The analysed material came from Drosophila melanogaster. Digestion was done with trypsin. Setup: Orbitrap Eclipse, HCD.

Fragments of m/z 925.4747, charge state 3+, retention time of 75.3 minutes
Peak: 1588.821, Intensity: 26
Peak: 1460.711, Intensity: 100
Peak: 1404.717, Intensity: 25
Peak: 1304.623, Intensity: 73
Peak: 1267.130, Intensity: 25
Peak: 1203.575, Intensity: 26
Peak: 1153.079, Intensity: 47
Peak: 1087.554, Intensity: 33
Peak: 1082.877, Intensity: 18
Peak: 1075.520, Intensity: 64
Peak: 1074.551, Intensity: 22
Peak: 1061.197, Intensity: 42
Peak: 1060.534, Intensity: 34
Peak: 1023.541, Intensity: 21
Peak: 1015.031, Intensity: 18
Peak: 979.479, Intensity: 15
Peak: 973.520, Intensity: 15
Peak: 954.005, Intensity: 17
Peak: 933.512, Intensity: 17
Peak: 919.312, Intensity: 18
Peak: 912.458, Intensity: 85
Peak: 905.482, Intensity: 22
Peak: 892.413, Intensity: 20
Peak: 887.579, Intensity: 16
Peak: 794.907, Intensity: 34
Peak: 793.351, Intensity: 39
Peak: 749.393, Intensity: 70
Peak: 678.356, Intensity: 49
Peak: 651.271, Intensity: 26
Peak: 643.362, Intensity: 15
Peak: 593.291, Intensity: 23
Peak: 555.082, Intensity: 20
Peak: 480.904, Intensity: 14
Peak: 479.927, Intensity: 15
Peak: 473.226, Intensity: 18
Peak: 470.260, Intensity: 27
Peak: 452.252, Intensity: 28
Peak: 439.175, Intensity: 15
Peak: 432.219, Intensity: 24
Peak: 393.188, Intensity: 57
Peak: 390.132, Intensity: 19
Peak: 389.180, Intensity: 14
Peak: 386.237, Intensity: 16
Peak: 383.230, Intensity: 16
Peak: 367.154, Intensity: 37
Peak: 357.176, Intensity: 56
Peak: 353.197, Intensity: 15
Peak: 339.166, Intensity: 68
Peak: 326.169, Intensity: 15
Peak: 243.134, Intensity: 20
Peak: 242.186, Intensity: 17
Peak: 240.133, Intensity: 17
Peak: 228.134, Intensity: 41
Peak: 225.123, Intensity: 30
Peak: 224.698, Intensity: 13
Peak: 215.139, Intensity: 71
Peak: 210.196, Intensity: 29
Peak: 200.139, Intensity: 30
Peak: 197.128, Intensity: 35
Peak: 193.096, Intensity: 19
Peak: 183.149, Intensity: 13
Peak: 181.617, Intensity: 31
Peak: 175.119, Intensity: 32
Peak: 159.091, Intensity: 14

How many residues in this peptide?
Its length is 23 residues.

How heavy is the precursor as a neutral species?
2773.402 Da = 3 × (m/z − 1.00728).

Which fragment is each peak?
* 175.119 = y_1
* 432.219 = y_3
* 678.356 = y_5
* 749.393 = y_6
* 912.458 = y_7
* 1075.520 = y_8
* 1203.575 = y_9
* 1304.623 = y_10
* 1460.711 = y_12
* 1588.821 = y_13
* 794.907 = y_13^2
* 1087.554 = y_18^2
* 1153.079 = y_19^2
* 243.134 = b_2
* 357.176 = b_3
* 470.260 = b_4
* 593.291 = y_9-18^2
* 225.123 = b_2-18
* 339.166 = b_3-18
* 452.252 = b_4-18
* 215.139 = a_2
* 200.139 = internal IN-28
* 228.134 = internal IN
* 242.186 = internal LK
* 386.237 = internal KGVT
* 390.132 = internal MEE
* 473.226 = internal EELT

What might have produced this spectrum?
EINLMEELTLKGVTQYYAFVQER
Chance of being right: 0.99
Other contenders: none in contention

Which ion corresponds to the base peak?
Identity of m/z 1460.711: y_12 - the last 12 residues (GVTQYYAFVQER), charge 1+.

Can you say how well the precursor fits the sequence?
Compared with the calculated m/z (925.4738), the error amounts to +0.9 ppm.

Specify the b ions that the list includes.
b2, b3 and b4.